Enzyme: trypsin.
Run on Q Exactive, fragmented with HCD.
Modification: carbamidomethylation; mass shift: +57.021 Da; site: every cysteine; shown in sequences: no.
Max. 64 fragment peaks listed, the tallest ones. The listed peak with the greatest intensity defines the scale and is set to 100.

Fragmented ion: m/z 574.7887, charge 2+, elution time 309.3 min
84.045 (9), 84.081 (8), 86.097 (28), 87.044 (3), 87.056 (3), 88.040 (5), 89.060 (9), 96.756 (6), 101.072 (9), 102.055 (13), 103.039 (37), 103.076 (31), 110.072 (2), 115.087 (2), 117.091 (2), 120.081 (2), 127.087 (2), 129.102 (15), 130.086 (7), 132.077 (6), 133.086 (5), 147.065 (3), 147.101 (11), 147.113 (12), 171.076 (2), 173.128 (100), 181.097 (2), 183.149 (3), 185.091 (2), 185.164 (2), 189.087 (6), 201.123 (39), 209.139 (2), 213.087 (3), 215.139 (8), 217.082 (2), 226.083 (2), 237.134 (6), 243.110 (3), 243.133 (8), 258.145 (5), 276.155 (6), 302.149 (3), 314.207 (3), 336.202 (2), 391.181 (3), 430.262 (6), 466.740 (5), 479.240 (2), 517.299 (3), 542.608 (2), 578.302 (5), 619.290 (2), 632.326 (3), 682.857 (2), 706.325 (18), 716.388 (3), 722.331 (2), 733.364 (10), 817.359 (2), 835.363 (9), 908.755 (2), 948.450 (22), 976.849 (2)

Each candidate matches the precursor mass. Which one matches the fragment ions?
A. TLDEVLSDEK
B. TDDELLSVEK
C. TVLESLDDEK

C, that is, TVLESLDDEK. Matched b and y ions per candidate: 4 for A, 3 for B and 9 for C.

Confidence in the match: secure
Fragment ions: 84.045 = immonium E-H2O | 84.081 = immonium K-NH3 | 86.097 = immonium L/I | 88.040 = immonium D | 102.055 = immonium E | 129.102 = y1-H2O | 130.086 = y1-NH3 | 147.113 = y1 | 173.128 = a2 | 189.087 = int. ES-CO | 201.123 = b2 | 215.139 = int. LE-CO | 217.082 = int. ES | 243.133 = int. LE | 258.145 = y2-H2O | 276.155 = y2 | 314.207 = b3 | 391.181 = y3 | 619.290 = y5 | 706.325 = y6 | 817.359 = y7-H2O | 835.363 = y7 | 948.450 = y8
Probable co-eluting peptide: NQVHVPDAETDSPSVK/3 at m/z 574.95, with 243.110 = b2 | 430.262 = y4 | 517.299 = y5 | 578.302 = b5 | 632.326 = y6